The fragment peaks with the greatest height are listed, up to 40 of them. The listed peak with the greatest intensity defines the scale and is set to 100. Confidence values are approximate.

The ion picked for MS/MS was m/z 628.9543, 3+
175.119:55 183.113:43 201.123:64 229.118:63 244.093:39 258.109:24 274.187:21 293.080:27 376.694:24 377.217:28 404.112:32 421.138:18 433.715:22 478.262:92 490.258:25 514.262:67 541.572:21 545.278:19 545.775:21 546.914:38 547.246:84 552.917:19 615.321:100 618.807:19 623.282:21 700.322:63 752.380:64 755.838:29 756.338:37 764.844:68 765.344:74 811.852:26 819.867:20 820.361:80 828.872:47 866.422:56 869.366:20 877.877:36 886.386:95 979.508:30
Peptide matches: {"LDQEM[+31.9898]EQLNHHTTTR": 0.90}
Formula: C75H121N25O30S
Calculated monoisotopic mass: 1883.8432 Da
Share of listed intensity explained: 80%
Cleavages seen: 12 of 14
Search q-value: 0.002
From protein: DNA repair protein RAD50 (RAD50, Q92878)
Residues: 521-535
Protein's organism: Homo sapiens
Stretches of unproven order: E6-Q7
Ion assignments:
175.119  y1
377.217  y3
478.262  y4
615.321  y5
752.380  y6
376.694  y6++
866.422  y7
433.715  y7++
979.508  y8
490.258  y8++
618.807  y10++
700.322  y11++
764.844  y12++
828.872  y13++
552.917  y13+++
886.386  y14++
229.118  b2
545.278  y9-H2O++
545.775  y9-NH3++
755.838  y12-H2O++
819.867  y13-H2O++
820.361  y13-NH3++
877.877  y14-NH3++
201.123  a2
623.282  precursor-NH3+++
244.093  int(DQ)
258.109  int(QE)
293.080  int(EM[+31.9898])
421.138  int(QEM[+31.9898])
756.338  y12-H2O++ isotope
765.344  y12++ isotope

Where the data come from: This sample is of Homo sapiens origin. Sample conditions: material: purified recombinant MRN complex with ATM and DNA; strain: Expi293F (expression host); treatment: BS3 crosslinking with 80 bp dsDNA, ATP and ATM; extract: in-gel trypsin digest. The digestion used trypsin. MS used: Orbitrap Exploris 480. These are deconvoluted peaks, so an ion of higher charge, the precursor included, can appear at its 1+ m/z.